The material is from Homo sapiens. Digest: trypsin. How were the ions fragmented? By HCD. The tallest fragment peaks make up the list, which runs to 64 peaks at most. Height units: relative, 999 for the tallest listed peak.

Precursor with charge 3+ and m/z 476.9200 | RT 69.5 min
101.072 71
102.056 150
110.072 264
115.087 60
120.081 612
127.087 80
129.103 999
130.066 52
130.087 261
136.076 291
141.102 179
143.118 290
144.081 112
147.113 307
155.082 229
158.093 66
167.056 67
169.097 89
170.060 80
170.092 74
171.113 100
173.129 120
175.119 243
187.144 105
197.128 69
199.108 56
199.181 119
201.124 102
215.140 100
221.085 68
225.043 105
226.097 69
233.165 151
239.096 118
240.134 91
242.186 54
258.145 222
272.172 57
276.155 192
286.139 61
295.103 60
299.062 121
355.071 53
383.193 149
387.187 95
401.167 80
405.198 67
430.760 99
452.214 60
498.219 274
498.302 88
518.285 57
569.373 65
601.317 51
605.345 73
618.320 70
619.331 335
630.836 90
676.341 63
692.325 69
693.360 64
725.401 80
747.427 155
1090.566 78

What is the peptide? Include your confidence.
APGIDDIKTLEEK
Confidence: 90%

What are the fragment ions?
- 102.056: Imm-E
- 129.103: y1-H2O
- 130.066: y2-NH3²⁺
- 130.087: y1-NH3
- 141.102: a2
- 147.113: y1
- 169.097: b2
- 258.145: y2-H2O
- 276.155: y2
- 286.139: int(GID)
- 383.193: int(PGID)
- 387.187: y3-H2O
- 401.167: int(GIDD)
- 405.198: y3
- 430.760: y7²⁺
- 498.219: int(PGIDD)
- 518.285: y4
- 601.317: y5-H2O
- 619.331: y5
- 630.836: y11²⁺
- 747.427: y6
- 1090.566: y9

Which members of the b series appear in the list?
b2.

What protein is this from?
Serine/threonine-protein kinase WNK1 (WNK1, Q9H4A3), residues 1646 to 1658.

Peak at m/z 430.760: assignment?
The identity of the m/z 430.760 peak is y7²⁺: the last 7 residues (IKTLEEK), charge 2+.

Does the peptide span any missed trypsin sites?
1 missed: after K8.